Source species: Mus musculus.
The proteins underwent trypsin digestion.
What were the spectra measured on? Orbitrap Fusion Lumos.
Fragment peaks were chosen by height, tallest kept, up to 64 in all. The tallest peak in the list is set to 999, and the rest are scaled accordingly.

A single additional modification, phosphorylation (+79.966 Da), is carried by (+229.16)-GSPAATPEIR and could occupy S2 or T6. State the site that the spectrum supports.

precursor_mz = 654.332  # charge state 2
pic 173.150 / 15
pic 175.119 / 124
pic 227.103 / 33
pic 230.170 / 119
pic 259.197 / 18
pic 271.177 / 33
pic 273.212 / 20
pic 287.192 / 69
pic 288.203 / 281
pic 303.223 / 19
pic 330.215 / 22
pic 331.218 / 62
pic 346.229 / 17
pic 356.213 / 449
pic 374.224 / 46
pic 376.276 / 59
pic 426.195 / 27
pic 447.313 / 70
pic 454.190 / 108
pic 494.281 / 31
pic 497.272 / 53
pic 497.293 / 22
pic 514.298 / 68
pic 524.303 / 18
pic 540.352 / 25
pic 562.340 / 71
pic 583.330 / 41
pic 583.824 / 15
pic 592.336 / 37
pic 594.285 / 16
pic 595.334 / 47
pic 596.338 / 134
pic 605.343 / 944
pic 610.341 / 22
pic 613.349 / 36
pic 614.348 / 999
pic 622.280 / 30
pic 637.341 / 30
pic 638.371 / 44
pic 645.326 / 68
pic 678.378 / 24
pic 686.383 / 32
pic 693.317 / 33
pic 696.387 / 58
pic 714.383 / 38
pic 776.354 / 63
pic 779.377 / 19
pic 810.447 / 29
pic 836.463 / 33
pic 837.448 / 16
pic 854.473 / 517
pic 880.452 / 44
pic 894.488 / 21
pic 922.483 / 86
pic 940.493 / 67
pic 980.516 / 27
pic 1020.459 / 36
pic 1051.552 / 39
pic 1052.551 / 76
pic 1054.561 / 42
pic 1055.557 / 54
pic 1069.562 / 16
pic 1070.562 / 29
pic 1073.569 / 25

Modification site S2, peptide (+229.16)-GS(+79.97)PAATPEIR. Evidence: b2 at 454.190, b5 at 693.317 and y8 at 854.473. Fits S2. Does not fit T6.

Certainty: near certain, 99%
Annotated peaks: 175.119 y1; 288.203 y2; 514.298 y4; 686.383 y6; 854.473 y8; 287.192 b1; 454.190 b2; 622.280 b4; 693.317 b5; 1020.459 b8; 271.177 y2-NH3; 497.272 y4-NH3; 836.463 y8-H2O; 837.448 y8-NH3; 356.213 b2-H3PO4; 524.303 b4-H3PO4; 595.334 b5-H3PO4; 696.387 b6-H3PO4; 776.354 b6-H2O; 922.483 b8-H3PO4; 259.197 a1; 426.195 a2; 594.285 a4; 605.343 precursor-H3PO4++; 645.326 precursor-H2O++; 227.103 int. PE; 230.170 intact tag